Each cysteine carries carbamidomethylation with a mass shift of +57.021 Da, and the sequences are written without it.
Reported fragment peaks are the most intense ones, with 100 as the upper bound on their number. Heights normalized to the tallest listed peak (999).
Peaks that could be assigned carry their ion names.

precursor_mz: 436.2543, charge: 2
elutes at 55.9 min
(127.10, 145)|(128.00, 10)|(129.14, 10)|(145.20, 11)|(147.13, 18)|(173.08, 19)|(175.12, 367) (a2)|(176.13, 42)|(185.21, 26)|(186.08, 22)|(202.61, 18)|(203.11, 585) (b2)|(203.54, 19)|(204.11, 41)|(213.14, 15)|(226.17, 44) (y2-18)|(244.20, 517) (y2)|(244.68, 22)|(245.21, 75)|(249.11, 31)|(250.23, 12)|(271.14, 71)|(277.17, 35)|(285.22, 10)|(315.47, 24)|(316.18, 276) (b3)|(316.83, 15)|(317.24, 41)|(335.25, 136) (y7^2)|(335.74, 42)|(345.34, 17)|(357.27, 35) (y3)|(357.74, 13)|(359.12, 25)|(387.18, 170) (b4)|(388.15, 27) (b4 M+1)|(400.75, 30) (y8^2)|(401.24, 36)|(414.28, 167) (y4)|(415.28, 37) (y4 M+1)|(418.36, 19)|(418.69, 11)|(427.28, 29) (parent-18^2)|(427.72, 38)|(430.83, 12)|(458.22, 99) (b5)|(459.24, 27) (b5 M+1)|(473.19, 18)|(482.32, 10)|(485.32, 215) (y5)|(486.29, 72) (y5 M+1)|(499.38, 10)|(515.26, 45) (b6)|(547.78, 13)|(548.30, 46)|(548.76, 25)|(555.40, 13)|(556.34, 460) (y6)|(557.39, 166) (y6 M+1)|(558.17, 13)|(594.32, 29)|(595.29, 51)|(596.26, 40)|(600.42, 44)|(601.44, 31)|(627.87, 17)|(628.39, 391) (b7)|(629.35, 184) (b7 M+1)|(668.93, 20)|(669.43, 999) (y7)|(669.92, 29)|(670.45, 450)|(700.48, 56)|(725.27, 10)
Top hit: AMLAAGIPK, 99%
Modifications: none
Molecular formula: C39H70N10O10S
Share of listed intensity explained: 73%
Bonds covered: 7 of 8
Observed mass: 870.494 Da
Order not shown by the fragments: P8-K9

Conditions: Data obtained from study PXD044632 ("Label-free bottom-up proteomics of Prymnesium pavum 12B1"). Organism: Prymnesium parvum. Sample conditions: strain: 12B1; material: lyophilized cell pellet; extract: tryptic peptides (urea/SDS lysate). Enzymatic digestion was performed using trypsin. Peptides were fragmented with CID and the spectra were recorded on Orbitrap Fusion. MS2 resolution: low (0.5 m/z tolerance).